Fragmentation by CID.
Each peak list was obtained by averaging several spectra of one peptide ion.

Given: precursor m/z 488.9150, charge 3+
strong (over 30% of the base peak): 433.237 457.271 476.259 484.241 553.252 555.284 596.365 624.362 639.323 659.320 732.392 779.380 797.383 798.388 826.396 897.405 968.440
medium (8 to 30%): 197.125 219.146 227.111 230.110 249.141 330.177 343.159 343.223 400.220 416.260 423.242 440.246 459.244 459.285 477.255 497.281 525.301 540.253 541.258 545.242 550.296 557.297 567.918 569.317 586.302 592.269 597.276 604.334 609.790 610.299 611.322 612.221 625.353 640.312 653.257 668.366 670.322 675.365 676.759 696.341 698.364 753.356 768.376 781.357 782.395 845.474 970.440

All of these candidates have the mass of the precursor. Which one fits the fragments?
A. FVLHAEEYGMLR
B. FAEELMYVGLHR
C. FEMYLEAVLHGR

Best fit: A
b and y ions with a match: 11 for A, 1 for B and 1 for C.

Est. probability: 99%
Ion assignments:
m/z 476.26: y4
m/z 639.32: y5
m/z 768.38: y6
m/z 897.41: y7
m/z 968.44: y8
m/z 553.25: y9 2+
m/z 609.79: y10 2+
m/z 659.32: y11 2+
m/z 497.28: b4
m/z 249.14: b4 2+
m/z 826.40: b7
m/z 459.24: y4-NH3
m/z 550.30: b5-H2O
m/z 219.15: a2
m/z 477.26: y4 13C
m/z 610.30: y10 2+ 13C